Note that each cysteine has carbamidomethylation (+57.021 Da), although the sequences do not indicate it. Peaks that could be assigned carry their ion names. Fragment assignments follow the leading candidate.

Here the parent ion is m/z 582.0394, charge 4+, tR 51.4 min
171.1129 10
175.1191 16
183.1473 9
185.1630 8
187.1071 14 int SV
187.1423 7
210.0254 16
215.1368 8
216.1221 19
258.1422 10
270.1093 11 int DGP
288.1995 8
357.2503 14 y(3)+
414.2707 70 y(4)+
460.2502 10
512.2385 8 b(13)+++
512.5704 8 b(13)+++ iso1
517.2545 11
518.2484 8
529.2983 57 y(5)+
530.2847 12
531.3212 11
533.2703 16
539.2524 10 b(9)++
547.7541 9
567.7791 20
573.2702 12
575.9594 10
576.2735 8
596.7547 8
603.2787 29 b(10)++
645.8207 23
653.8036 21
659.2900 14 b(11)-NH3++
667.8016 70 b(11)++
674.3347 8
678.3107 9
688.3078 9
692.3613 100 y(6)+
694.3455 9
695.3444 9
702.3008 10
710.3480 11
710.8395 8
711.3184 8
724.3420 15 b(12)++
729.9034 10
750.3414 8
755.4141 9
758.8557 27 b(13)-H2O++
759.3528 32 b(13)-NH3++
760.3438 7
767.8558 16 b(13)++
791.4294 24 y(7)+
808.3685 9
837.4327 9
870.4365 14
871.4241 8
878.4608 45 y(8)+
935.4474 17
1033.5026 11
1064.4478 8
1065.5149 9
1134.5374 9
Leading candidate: AAQDKDRYEQELSVYDGPLK (highly likely)
PTMs: none
Elemental formula: C101H157N27O36
Precursor error: +0.0 ppm
Cleavages seen: 9 of 19
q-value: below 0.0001
From protein: High mobility group protein (HMG, D8LKV0)
Organism: Ectocarpus siliculosus
Observed mass: 2324.128 Da

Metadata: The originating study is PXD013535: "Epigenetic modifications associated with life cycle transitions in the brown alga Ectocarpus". The sample originates from Ectocarpus siliculosus. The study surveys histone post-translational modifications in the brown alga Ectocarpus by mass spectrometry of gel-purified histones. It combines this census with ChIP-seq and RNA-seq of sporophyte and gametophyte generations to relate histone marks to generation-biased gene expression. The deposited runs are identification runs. Recorded for this sample: strain: Ec32; material: histones from isolated nuclei; extract: acid-extracted histones, SDS-PAGE gel band, protease digest. Proteins were proteolysed with trypsin. Measured on Q Exactive HF-X (HCD).